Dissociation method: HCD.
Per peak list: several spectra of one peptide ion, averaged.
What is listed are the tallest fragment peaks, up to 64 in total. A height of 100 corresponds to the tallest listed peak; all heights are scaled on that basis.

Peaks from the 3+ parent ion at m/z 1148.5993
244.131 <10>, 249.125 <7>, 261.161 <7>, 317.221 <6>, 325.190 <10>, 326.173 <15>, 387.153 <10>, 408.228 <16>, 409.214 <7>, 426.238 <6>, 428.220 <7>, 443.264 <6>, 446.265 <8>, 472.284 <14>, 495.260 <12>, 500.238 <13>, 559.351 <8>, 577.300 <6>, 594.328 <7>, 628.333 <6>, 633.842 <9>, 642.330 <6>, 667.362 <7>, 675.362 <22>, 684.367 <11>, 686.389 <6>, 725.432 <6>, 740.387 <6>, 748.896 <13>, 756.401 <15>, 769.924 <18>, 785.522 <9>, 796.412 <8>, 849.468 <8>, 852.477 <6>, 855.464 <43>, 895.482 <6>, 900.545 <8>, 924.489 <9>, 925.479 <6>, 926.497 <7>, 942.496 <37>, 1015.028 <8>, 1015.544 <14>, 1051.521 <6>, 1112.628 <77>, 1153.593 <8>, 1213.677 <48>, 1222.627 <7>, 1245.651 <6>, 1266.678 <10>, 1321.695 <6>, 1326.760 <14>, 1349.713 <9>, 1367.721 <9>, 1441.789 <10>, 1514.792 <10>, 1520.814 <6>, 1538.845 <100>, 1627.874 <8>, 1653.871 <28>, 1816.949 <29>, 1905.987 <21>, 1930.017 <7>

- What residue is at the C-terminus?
  Lysine [K].

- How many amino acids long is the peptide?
  31 residues long.

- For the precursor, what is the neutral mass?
  3442.776 Da, which is the difference m/z − 1.00728 multiplied by 3.

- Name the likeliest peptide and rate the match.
  ADAELKQVSPNLTFIYDPDITPDDLLLEVAK - 0.99

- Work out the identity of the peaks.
  y_3 317.221 | y_4 446.265 | y_5 559.351 | y_7 785.522 | y_8 900.545 | y_10 1112.628 | y_11 1213.677 | y_12 1326.760 | y_13 1441.789 | y_14 1538.845 | y_14^2 769.924 | y_15 1653.871 | y_16 1816.949 | y_17 1930.017 | b_4 387.153 | b_5 500.238 | b_6 628.333 | b_7 756.401 | b_8 855.464 | b_9 942.496 | b_11 1153.593 | b_11^2 577.300 | b_12 1266.678 | b_12^2 633.842 | b_13 1367.721 | b_13^2 684.367 | b_14 1514.792 | b_15 1627.874 | b_17 1905.987 | b_9-18 924.489 | b_13-18 1349.713 | b_13-18^2 675.362 | b_14-18^2 748.896 | internal TF 249.125 | internal FI 261.161 | internal PNL 325.190 | internal PDI 326.173 | internal PNLT 426.238 | internal KQVS 443.264 | internal PDDLLL 667.362 | internal PNLTFI 686.389 | b_9-18+i 925.479

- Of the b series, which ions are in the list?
  b4, b5, b6, b7, b8, b9, b11, b12, b13, b14, b15 and b17.

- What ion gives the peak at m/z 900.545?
  The identity of the m/z 900.545 peak is y_8: the last 8 residues (DLLLEVAK), charge 1+.